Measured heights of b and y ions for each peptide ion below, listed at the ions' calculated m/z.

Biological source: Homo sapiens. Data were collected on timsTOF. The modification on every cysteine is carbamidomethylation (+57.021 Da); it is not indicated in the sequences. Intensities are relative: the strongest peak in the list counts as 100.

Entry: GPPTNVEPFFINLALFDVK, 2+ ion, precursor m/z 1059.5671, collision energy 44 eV
467.225; 69 <b5>
566.293; 32 <b6>
621.361; 91 <y5>
695.336; 100 <b7>
1423.798; 66 <y12>
1552.841; 54 <y13>

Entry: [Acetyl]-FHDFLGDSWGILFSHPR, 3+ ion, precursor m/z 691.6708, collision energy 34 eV
248.635; 41 <y4++>
272.172; 36 <y2>
322.169; 22 <y5++>
327.145; 16 <b2>
378.711; 75 <y6++>
409.231; 23 <y3>
435.253; 19 <y7++>
437.690; 69 <b7++>
442.172; 24 <b3>
463.764; 33 <y8++>
496.263; 42 <y4>
556.804; 40 <y9++>
574.246; 31 <b9++>
589.241; 41 <b4>
600.320; 21 <y10++>
602.757; 33 <b10++>
643.331; 100 <y5>
657.833; 20 <y11++>
659.299; 25 <b11++>
686.344; 21 <y12++>
702.325; 22 <b5>
742.886; 12 <y13++>
756.415; 68 <y6>
759.346; 22 <b6>
816.420; 37 <y14++>
869.499; 23 <y7>
873.934; 47 <y15++>
874.373; 22 <b7>
926.521; 31 <y8>
961.405; 58 <b8>
1112.600; 14 <y9>
1147.484; 17 <b9>
1199.632; 7 <y10>
1204.506; 11 <b10>
1317.590; 17 <b11>
1371.680; 8 <y12>

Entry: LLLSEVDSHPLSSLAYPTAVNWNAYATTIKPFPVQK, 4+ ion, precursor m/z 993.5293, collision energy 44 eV
227.175; 47 <b2>
340.259; 27 <b3>
422.258; 52 <y7++>
427.292; 25 <b4>
471.293; 19 <y4>
556.334; 19 <b5>
579.848; 64 <y10++>
646.348; 35 <b12++>
655.403; 20 <b6>
689.864; 39 <b13++>
715.414; 37 <y6>
746.406; 27 <b14++>
781.925; 33 <b15++>
789.438; 31 <y14++>
843.509; 22 <y7>
863.457; 34 <b16++>
882.478; 38 <y15++>
939.499; 27 <y16++>
956.593; 31 <y8>
989.033; 20 <y17++>
994.520; 43 <b9>
998.025; 29 <b19++>
1024.552; 36 <y18++>
1057.641; 19 <y9>
1075.076; 26 <y19++>
1091.573; 15 <b10>
1123.602; 94 <y20++>
1204.657; 21 <b11>
1205.134; 100 <y21++>
1229.725; 14 <y11>
1240.652; 11 <y22++>
1392.789; 14 <y12>
1463.826; 17 <y13>
1491.805; 14 <b14>
1562.842; 11 <b15>

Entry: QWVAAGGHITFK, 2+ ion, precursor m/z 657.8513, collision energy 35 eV
294.181; 53 <y2>
315.145; 57 <b2>
395.229; 51 <y3>
414.214; 100 <b3>
485.251; 30 <b4>
508.313; 50 <y4>
645.372; 28 <y5>
670.331; 44 <b7>
702.393; 50 <y6>
759.415; 36 <y7>
830.452; 93 <y8>
901.489; 78 <y9>
1000.557; 78 <y10>
1021.521; 16 <b10>

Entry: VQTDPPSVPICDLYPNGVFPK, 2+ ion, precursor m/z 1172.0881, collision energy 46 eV
391.234; 31 <y3>
444.209; 100 <b4>
541.262; 38 <b5>
725.346; 82 <b7>
758.420; 44 <y7>
824.415; 85 <b8>
921.468; 23 <b9>
1309.609; 33 <b12>
1519.761; 29 <y13>

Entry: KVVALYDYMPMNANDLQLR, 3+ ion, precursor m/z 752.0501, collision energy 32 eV
288.203; 26 <y2>
511.360; 82 <b5>
586.298; 100 <y10++>
590.807; 62 <b10++>
656.327; 86 <b11++>
733.350; 60 <y12++>
758.416; 27 <y6>
789.451; 61 <b7>
829.453; 24 <y7>
943.496; 45 <y8>
952.514; 51 <b8>
1083.554; 22 <b9>
1171.589; 32 <y10>

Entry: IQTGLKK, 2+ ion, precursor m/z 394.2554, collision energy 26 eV
242.150; 25 <b2>
275.208; 26 <y2>
343.198; 47 <b3>
388.292; 17 <y3>
400.219; 55 <b4>
445.313; 53 <y4>
513.303; 12 <b5>
546.361; 100 <y5>
641.398; 60 <b6>
674.420; 81 <y6>

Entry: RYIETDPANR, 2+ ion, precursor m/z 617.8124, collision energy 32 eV
433.256; 22 <b3>
457.252; 100 <y4>
562.298; 8 <b4>
572.279; 14 <y5>
663.346; 17 <b5>
673.326; 17 <y6>
778.373; 66 <b6>
802.369; 11 <y7>
875.426; 8 <b7>
915.453; 17 <y8>
946.463; 28 <b8>
1060.506; 12 <b9>
1078.516; 13 <y9>

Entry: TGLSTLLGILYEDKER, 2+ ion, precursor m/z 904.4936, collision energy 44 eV
304.162; 65 <y2>
359.193; 45 <b4>
432.257; 40 <y3>
460.240; 40 <b5>
547.283; 31 <y4>
573.324; 16 <b6>
676.326; 24 <y5>
686.408; 26 <b7>
743.430; 45 <b8>
839.389; 67 <y6>
856.514; 13 <b9>
952.473; 48 <y7>
969.598; 21 <b10>
1065.557; 36 <y8>
1122.579; 100 <y9>
1235.663; 38 <y10>
1261.704; 27 <b12>
1348.747; 29 <y11>
1449.795; 19 <y12>
1536.827; 48 <y13>

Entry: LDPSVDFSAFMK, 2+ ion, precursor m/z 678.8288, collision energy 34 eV
229.118; 42 <b2>
278.153; 64 <y2>
413.203; 36 <b4>
425.222; 27 <y3>
583.291; 48 <y5>
627.298; 59 <b6>
730.359; 77 <y6>
845.386; 78 <y7>
944.455; 100 <y8>
1031.487; 67 <y9>
1128.539; 31 <y10>
1210.545; 12 <b11>